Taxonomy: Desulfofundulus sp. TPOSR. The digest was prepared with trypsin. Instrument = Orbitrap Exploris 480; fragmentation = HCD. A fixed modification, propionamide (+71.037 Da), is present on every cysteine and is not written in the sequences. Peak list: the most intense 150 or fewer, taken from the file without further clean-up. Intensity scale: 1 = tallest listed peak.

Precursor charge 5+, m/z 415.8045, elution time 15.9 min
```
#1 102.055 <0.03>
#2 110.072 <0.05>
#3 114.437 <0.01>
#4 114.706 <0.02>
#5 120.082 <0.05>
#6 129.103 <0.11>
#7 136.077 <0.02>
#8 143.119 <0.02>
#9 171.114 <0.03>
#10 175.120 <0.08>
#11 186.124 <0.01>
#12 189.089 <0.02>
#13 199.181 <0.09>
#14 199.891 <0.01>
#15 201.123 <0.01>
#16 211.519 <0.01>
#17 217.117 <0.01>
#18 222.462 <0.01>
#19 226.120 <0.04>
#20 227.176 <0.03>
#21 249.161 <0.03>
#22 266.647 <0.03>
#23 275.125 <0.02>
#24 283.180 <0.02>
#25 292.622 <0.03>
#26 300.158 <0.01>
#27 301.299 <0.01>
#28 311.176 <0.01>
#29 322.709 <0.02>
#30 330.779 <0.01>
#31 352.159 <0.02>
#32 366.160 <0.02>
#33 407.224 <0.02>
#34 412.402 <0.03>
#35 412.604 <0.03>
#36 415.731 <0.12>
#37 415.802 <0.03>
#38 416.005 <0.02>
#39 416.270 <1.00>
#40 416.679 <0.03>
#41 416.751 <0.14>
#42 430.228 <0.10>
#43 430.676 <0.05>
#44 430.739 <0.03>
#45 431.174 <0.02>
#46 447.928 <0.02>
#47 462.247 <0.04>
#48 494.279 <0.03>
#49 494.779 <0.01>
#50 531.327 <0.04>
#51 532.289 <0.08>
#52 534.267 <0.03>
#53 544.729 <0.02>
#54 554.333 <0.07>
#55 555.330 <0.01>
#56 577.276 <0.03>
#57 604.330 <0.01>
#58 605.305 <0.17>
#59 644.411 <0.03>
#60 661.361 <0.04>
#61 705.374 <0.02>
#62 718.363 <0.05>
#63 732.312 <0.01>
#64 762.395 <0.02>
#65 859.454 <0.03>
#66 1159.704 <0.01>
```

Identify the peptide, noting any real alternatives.
1. HHHGDFEIDKPGKDTWR | almost certain

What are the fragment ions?
102.055 (imm E), 110.072 (imm H), 120.082 (imm F), 175.120 (y1), 275.125 (b2), 283.180 (internal KPG), 292.622 (b5 2+), 366.160 (b6 2+), 412.402 (prec-NH3 5+), 412.604 (prec-NH3 5+ isotope), 430.228 (y7 2+), 430.676 (b7 2+), 431.174 (b7 2+ isotope), 462.247 (y3), 494.279 (y8 2+), 494.779 (y8 2+ isotope), 544.729 (b9 2+), 577.276 (y4), 705.374 (y5), 762.395 (y6), 859.454 (y7)